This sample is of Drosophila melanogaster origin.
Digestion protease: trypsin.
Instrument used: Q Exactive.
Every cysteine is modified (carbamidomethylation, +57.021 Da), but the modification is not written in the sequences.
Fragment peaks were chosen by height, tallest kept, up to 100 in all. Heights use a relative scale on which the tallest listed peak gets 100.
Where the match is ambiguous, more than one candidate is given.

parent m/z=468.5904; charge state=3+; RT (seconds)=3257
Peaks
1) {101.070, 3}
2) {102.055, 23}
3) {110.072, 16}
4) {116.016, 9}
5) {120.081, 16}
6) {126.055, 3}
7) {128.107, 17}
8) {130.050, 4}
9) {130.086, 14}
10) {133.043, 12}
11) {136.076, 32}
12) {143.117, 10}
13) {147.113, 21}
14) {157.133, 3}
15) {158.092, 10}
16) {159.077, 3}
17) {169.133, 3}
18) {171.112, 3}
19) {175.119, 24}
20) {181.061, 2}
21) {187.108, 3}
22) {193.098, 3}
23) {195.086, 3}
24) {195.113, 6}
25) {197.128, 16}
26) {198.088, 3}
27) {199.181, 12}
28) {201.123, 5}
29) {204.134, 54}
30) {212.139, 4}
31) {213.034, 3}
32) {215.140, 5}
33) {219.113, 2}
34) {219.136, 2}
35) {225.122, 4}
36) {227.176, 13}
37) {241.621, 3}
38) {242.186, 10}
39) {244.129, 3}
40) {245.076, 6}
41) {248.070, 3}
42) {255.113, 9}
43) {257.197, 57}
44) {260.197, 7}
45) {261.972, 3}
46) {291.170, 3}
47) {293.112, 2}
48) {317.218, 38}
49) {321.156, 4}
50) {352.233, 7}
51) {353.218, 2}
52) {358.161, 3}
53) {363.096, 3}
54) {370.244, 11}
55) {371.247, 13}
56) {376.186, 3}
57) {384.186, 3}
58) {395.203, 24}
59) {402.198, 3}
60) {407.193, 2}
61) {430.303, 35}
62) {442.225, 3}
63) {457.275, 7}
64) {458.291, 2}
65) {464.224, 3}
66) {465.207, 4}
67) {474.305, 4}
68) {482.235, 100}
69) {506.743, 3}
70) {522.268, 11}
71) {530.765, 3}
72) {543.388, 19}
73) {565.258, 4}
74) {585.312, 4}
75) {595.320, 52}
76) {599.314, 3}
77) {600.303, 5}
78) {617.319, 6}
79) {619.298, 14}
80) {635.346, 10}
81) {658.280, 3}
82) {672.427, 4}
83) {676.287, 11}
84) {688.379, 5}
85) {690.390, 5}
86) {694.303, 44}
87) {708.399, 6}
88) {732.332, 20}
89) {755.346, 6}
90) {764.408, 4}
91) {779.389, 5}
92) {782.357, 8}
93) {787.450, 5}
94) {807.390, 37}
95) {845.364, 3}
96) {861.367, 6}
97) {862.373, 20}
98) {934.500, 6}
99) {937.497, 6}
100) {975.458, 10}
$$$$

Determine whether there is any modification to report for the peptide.
Modifications to report: none.

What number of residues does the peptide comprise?
12 amino acid residues.

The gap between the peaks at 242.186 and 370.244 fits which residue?
The spacing of 128.058 matches glutamine (Q), whose residue mass is 128.059.

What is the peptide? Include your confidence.
KLQSCDELLLGK, high

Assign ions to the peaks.
147.11 is y1; 204.13 is y2; 317.22 is y3; 430.30 is y4; 543.39 is y5; 672.43 is y6; 787.45 is y7; 242.19 is b2; 370.24 is b3; 457.28 is b4; 732.33 is b6; 861.37 is b7; 130.09 is y1-NH3; 187.11 is y2-NH3; 352.23 is b3-H2O; 353.22 is b3-NH3; 358.16 is b6-NH3^2; 363.10 is internal-SCD; 101.07 is imm(Q); 102.06 is imm(E); 133.04 is imm(C(cam))